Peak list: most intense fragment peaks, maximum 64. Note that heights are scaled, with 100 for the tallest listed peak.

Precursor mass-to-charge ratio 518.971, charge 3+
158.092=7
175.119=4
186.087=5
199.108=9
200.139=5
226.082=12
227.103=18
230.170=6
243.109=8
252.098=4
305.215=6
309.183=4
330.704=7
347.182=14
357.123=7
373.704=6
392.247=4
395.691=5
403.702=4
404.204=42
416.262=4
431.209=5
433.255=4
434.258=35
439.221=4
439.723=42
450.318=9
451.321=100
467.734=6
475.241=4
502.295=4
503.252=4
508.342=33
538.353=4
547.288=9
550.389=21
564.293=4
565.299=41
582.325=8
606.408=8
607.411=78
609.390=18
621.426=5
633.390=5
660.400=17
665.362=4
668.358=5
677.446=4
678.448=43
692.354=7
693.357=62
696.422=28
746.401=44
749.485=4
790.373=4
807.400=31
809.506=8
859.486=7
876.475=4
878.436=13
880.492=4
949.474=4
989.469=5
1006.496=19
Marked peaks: 451.321 is y1 | 508.342 is y2 | 609.390 is y3 | 696.422 is y4 | 809.506 is y5 | 392.247 is b1 | 746.401 is b4 | 859.486 is b5 | 502.295 is b2-H2O | 305.215 is tag ion
Candidate: [TMTpro]-SQPELSTGK[TMTpro], secure
Calculated monoisotopic mass: 1553.8910 Da
Explained intensity: 27%
Protein: PEX5-related protein (Pex5l, Q8C437)
Organism: Mus musculus
Precursor neutral mass: 1553.891 Da
Residues the ladder does not order: Q2-E4

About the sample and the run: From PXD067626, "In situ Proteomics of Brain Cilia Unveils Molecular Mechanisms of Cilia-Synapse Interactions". Sampled organism(s): Mus musculus. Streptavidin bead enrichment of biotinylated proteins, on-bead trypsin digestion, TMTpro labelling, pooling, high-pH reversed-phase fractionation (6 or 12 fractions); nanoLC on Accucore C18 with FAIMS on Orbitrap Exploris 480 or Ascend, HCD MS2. Recorded for this sample: extract: streptavidin-enriched biotinylated proteins; fraction: fraction 5. Enzymatic digestion was performed using trypsin. MS2 fragmentation method: HCD.